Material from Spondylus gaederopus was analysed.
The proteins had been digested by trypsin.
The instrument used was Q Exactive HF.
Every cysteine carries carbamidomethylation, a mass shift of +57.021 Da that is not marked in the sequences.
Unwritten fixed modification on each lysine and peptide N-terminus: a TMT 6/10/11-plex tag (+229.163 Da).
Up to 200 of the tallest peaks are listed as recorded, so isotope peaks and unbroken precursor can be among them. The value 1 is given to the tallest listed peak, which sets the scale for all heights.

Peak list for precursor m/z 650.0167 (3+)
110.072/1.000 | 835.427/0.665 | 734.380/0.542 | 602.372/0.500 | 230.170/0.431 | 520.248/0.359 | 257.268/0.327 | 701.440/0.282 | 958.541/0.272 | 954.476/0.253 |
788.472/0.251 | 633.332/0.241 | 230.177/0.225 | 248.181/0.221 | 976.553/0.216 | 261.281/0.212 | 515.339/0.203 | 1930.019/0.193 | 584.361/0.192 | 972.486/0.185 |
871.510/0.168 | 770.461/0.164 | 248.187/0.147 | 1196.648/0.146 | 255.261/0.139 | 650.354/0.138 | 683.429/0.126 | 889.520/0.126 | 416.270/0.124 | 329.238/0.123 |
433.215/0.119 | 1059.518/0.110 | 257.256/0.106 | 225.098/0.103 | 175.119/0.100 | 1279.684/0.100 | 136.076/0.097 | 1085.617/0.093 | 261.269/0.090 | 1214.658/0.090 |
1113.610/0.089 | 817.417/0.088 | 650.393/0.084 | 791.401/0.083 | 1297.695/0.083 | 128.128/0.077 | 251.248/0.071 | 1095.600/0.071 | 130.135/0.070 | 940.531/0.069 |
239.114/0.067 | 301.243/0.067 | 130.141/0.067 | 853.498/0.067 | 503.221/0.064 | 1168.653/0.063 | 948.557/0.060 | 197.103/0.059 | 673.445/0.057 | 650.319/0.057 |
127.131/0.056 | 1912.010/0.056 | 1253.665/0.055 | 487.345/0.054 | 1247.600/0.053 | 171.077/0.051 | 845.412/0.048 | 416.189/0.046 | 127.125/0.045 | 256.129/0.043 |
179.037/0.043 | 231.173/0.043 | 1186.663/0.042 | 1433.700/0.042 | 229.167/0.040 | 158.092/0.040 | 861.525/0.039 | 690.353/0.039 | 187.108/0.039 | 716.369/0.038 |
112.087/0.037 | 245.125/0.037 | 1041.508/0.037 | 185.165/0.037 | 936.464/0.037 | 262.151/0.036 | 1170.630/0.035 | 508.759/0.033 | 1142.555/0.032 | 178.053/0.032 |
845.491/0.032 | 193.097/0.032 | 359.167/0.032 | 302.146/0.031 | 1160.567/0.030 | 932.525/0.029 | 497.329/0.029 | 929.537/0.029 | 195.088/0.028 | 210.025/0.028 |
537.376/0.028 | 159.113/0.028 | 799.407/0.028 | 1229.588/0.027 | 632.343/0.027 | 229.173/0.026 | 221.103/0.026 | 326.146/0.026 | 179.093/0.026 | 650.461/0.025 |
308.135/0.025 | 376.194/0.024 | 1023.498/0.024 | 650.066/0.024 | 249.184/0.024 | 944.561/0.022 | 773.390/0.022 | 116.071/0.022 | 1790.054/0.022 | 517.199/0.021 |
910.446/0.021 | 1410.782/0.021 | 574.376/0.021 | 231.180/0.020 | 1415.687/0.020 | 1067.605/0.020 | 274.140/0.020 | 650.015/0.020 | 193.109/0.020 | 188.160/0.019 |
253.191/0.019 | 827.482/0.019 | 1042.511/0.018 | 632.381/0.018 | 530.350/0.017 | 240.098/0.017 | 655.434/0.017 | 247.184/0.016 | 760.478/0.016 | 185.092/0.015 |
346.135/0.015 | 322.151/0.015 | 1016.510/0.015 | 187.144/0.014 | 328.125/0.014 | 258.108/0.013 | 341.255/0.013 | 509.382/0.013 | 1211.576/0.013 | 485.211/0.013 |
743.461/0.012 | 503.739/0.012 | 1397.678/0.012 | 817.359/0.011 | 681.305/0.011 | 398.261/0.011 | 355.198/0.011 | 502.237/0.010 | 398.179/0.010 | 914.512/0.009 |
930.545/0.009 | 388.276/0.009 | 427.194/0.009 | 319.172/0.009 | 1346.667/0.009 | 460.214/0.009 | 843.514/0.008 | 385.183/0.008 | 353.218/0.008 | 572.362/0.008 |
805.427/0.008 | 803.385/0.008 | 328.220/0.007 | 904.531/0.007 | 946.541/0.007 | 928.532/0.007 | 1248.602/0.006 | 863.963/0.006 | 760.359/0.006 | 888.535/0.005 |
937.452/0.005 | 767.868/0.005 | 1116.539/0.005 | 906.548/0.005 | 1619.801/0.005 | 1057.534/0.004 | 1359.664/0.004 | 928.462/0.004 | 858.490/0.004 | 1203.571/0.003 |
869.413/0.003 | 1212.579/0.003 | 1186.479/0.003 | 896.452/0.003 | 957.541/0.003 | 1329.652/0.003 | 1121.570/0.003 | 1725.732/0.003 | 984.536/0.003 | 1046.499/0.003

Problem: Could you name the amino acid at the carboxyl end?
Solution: Arginine [R].

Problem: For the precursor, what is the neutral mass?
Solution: Take the m/z, subtract 1.00728, multiply what remains by 3, and you get 1947.028 Da.

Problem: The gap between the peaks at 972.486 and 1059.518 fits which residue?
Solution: Taking the difference yields 87.032, in agreement with serine (S), residue mass 87.032.

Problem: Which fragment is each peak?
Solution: 110.07 = imm. H, 835.43 = y9, 734.38 = y8, 602.37 = b4, 230.17 = intact tag, 520.25 = y6, 701.44 = b5, 958.54 = b8-H2O, 954.48 = y10-H2O, 788.47 = b6, 633.33 = y7, 976.55 = b8, 515.34 = b3, 584.36 = b4-H2O, 972.49 = y10, 871.51 = b7-H2O, 770.46 = b6-H2O, 1196.65 = b10-H2O, 683.43 = b5-H2O, 889.52 = b7, 416.27 = b2, 329.24 = b1, 433.22 = y5, 1059.52 = y11, 225.10 = internal-SH, 175.12 = y1, 1085.62 = a9, 1214.66 = b10, 1113.61 = b9, 817.42 = y9-H2O, 1297.70 = b11-H2O, 128.13 = tag reporter, 1095.60 = b9-H2O, 130.14 = tag reporter, 239.11 = internal-HT, 301.24 = a1, 130.14 = tag reporter, 503.22 = y6-NH3, 948.56 = a8, 197.10 = internal-SH-CO, 673.45 = a5, 127.13 = tag reporter, 487.35 = a3, 1247.60 = y13, 416.19 = y5-NH3, 127.13 = tag reporter, 256.13 = internal-SVS-H2O, 231.17 = intact tag M+1, 1186.66 = a10, 1433.70 = y15, 158.09 = y1-NH3, 861.53 = a7, 187.11 = internal-SV, 716.37 = y8-H2O, 112.09 = imm. R-NH3, 245.13 = y2-NH3, 1041.51 = y11-H2O, 262.15 = y2, 1142.56 = y12-H2O, 359.17 = y4-NH3, 302.15 = y3-NH3, 1160.57 = y12, 497.33 = b3-H2O, 159.11 = internal-SV-CO, 1229.59 = y13-H2O, 221.10 = internal-HT-H2O, 326.15 = internal-TSH, 308.14 = internal-TSH-H2O, 376.19 = y4, 1410.78 = b12-H2O, 574.38 = a4, 1415.69 = y15-H2O, 274.14 = internal-SVS, 650.02 = parent+++, 1042.51 = y11-H2O M+1, 760.48 = a6, 398.26 = b2-H2O, 502.24 = y6-H2O, 388.28 = a2, 427.19 = internal-TSHT, 319.17 = y3, 1346.67 = y14, 1248.60 = y13 M+1, 1619.80 = y17, 1329.65 = y14-NH3

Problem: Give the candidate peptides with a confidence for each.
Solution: VSVSVSTSHTTISGGGSR - 0.99

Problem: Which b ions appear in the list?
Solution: b1, b2, b3, b4, b5, b6, b7, b8, b9 and b10.